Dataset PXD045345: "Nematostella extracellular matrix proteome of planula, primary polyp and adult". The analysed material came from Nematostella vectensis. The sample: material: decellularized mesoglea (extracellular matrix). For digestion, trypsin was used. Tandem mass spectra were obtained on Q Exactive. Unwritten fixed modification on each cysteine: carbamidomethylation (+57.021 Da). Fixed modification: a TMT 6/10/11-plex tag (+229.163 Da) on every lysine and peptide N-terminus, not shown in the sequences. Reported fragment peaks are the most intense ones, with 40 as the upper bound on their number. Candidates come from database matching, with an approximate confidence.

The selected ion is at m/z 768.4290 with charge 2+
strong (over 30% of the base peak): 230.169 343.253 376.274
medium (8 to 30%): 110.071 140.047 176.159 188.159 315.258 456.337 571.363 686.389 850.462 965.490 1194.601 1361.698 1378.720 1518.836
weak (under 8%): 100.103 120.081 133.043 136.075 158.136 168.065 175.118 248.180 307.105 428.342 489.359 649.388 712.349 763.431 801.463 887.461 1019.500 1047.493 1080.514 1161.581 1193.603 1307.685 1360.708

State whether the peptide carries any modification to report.
No modification to report.

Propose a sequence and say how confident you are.
LLDDSNCLK
Probability correct: 0.99

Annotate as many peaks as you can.
133.043 (Imm-C(cam)), 230.169 (whole tag), 315.258 (a1), 343.253 (b1), 376.274 (y1), 428.342 (a2), 456.337 (b2), 489.359 (y2), 571.363 (b3), 649.388 (y3), 686.389 (b4), 763.431 (y4), 850.462 (y5), 887.461 (b6), 965.490 (y6), 1019.500 (a7), 1047.493 (b7), 1080.514 (y7), 1193.603 (y8)

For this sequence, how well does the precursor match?
Computed m/z 768.4288, giving +0.2 ppm error.

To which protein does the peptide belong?
EGF-like domain-containing protein (NEMVEDRAFT_v1g213913, A7SKZ9), residues 354 to 362.

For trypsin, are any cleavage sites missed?
No, none.

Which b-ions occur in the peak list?
b1, b2, b3, b4, b6 and b7.